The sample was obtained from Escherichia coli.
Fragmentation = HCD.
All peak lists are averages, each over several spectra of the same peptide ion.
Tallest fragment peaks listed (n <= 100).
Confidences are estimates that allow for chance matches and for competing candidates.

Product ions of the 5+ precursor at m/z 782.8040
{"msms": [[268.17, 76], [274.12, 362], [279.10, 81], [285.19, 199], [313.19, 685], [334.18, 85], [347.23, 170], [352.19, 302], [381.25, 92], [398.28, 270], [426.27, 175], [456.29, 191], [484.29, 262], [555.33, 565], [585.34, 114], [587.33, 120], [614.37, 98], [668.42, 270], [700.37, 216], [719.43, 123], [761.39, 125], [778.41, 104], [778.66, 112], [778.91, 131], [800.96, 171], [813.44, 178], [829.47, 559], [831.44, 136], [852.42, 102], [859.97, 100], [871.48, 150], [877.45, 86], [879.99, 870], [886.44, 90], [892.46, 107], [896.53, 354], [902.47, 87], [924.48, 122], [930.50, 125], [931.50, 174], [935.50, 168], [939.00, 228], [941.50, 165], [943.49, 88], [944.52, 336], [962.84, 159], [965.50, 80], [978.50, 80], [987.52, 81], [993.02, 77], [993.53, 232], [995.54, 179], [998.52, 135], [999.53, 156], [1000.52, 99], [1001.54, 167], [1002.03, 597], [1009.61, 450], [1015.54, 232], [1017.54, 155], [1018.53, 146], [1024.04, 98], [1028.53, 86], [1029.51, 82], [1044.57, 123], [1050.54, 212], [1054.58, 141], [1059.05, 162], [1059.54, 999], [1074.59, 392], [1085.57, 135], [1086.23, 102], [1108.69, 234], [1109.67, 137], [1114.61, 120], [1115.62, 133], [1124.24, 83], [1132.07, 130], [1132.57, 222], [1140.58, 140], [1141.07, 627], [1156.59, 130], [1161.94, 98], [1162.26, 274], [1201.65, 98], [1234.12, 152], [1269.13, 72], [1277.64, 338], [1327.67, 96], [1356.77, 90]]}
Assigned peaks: 347.23 y3 +ISK | 484.29 y4 +H | 555.33 y5 +A | 668.42 y6 +I | 896.53 y8 +DL | 1009.61 y9 +L | 1108.69 y10 +V | 719.43 y13^2 +SNK | 800.96 y14^2 +Y | 829.47 y15^2 +G | 879.99 y16^2 +T | 944.52 y17^2 +E | 1002.03 y18^2 +N[Deamidated] | 1059.54 y19^2 +D | 1141.07 y20^2 +Y | 1234.12 y21^2 +W | 1277.64 y22^2 +S | 965.50 y25^3 +KLV | 998.52 y26^3 +V | 1124.24 y29^3 +DN[Deamidated]F | 1162.26 y30^3 +N | 313.19 b4 | 426.27 b5 +L | 1356.77 b13 | 871.48 y16-NH3^2 | 935.50 y17-H2O^2 | 993.02 y18-H2O^2 | 1050.54 y19-H2O^2 | 1132.07 y20-H2O^2 | 1132.57 y20-NH3^2 | 1269.13 y22-NH3^2 | 285.19 a4 | 398.28 a5 | 274.12 internal SW | 279.10 internal YD | 1109.67 y10+i
Proposed sequence: AGIALNDN[Deamidated]FVKLVSWYDN[Deamidated]ETGYSNKVLDLIAHISK
Estimated probability: 0.50
Competing matches: AGIALN[Deamidated]DNFVKLVSWYDN[Deamidated]ETGYSNKVLDLIAHISK [0.45]
The site of the modification is ambiguous.
Source protein: Glyceraldehyde-3-phosphate dehydrogenase A (gapA, P0A9B2)
Position in protein: 297-331
Species: Escherichia coli